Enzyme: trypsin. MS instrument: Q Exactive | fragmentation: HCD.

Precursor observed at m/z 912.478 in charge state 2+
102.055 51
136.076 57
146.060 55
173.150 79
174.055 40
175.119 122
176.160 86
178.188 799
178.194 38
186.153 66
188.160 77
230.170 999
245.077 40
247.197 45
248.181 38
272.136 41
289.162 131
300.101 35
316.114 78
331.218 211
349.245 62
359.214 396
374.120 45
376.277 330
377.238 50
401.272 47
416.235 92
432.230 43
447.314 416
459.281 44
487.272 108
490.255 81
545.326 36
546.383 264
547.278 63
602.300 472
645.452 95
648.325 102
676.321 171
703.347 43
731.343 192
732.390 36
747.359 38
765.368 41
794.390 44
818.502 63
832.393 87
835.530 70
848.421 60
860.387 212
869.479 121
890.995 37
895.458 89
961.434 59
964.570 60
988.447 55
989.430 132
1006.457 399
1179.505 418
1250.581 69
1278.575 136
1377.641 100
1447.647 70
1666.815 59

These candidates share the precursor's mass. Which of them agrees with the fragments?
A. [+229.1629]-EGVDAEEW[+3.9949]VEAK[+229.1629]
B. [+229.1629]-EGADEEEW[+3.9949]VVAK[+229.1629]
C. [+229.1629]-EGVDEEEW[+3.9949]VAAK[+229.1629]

Answer: B, [+229.1629]-EGADEEEW[+3.9949]VVAK[+229.1629]. b and y ion matches: 5 for A, 16 for B and 5 for C.

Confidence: 90%
Peak identities: tag ion 230.170, b4 602.300, b8 1179.505, y2 447.314, b1 359.214, y1 376.277, y3 546.383, b6 860.387, a1 331.218, b5 731.343, b9 1278.575, b7 989.430, b3 487.272, b10 1377.641, y4 645.452, b2 416.235, a6 832.393, int(ADE) 316.114, y5 835.530, a9 1250.581, y5-NH3 818.502, y6 964.570, a7 961.434, imm. E 102.055, int(DEE) 374.120, a3 459.281, a5 703.347, int(DE) 245.077